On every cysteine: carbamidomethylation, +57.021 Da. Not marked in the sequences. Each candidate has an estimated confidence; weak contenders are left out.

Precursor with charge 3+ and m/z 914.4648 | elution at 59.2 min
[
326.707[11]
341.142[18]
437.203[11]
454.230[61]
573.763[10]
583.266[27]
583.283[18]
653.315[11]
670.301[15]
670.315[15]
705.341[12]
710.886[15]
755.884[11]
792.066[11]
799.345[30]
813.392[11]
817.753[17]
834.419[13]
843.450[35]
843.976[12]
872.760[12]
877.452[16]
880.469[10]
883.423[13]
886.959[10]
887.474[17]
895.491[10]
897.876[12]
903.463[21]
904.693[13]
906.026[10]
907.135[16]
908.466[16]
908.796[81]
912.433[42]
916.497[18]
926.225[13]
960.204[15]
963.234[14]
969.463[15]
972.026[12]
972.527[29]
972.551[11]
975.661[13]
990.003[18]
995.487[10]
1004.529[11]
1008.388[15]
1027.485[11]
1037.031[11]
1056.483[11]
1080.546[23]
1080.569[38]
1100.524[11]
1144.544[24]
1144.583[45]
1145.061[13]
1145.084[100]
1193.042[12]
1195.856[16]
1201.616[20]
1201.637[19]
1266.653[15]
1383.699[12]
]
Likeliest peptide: NPEIESELGSGPFINIDALDRDAIR
Conf.: good
Next best: nothing close
Modified residues: none
Formula: C118H189N33O42
Calculated monoisotopic mass: 2740.3668 Da
Error: +2.1 ppm
Cleavages seen: 8 of 24
Protein's organism: Candidatus Lokiarchaeum
Residues whose order the peaks leave open: N1-E3, G11-R25
Annotated peaks:
* 1145.084 = y21++ isotope
* 908.796 = precursor-NH3+++
* 454.230 = b4
* 1144.583 = y21++
* 912.433 = b8
* 843.450 = y15++
* 799.345 = b7
* 583.266 = b5
* 341.142 = b3
* 908.466 = precursor-H2O+++
* 969.463 = b9
* 670.301 = b6
* 972.026 = y18++
* 1056.483 = b10
* 437.203 = b4-NH3
* 886.959 = y16++

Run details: The sample material stems from Candidatus Lokiarchaeum ossiferum. The sample: material: formaldehyde-crosslinked cell lysate; treatment: IgG beads (control); extract: immunoprecipitation, on-bead digest. Digested with trypsin. The instrument was timsTOF HT.